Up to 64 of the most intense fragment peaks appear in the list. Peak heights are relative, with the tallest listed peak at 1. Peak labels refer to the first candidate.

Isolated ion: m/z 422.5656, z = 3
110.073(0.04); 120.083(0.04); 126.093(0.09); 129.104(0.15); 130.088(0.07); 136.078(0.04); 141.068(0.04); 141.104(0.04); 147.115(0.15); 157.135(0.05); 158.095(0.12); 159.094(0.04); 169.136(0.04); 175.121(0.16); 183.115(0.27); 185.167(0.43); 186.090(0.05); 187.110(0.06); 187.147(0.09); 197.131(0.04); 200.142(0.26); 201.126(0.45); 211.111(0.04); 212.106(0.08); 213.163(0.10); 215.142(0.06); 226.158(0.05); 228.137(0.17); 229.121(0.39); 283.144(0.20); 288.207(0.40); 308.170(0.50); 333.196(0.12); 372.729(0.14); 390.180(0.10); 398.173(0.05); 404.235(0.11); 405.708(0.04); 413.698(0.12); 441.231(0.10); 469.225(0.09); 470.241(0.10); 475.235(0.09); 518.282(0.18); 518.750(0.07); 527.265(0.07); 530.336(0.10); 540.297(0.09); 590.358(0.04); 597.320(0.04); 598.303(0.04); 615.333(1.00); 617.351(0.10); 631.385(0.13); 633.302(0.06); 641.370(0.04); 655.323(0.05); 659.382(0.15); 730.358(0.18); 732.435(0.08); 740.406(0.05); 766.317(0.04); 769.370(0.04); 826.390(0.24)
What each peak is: Imm-H 110.073 | y1-NH3 158.095 | y1 175.121 | a2 185.167 | b2 213.163 | y2 288.207 | y7++ 413.698 | y8++ 470.241 | y9-NH3++ 518.750 | y9++ 527.265 | y4 540.297 | y5 655.323 | y6 769.370 | y7 826.390
Top candidate: VLNLGNDHDIR
Confidence: almost certain, 99%
PTMs: none
Elemental formula: C53H88N18O18
Monoisotopic mass: 1264.6524 Da
Bond coverage: 8 of 10
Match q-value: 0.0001
Observed mass: 1264.675 Da
Residues the ladder does not order: V1-L2, H8-D9
Likely interfering peptide: IDPNAWK (2+), giving y1 147.115 | b2 229.121 | y2 333.196 | y3 404.235 | y4 518.282 | y5 615.333 | y6 730.358

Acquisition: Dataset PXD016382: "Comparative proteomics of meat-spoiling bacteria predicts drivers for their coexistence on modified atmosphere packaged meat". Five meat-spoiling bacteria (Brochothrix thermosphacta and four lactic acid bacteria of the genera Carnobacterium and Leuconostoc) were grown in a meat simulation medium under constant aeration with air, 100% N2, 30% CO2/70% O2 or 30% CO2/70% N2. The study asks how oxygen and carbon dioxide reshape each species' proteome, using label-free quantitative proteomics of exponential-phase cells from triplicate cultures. Sample conditions: material: bacterial cells; medium: meat simulation medium; time: exponential growth phase. Digest: trypsin. Instrument: Q Exactive HF-X (fragmentation by HCD).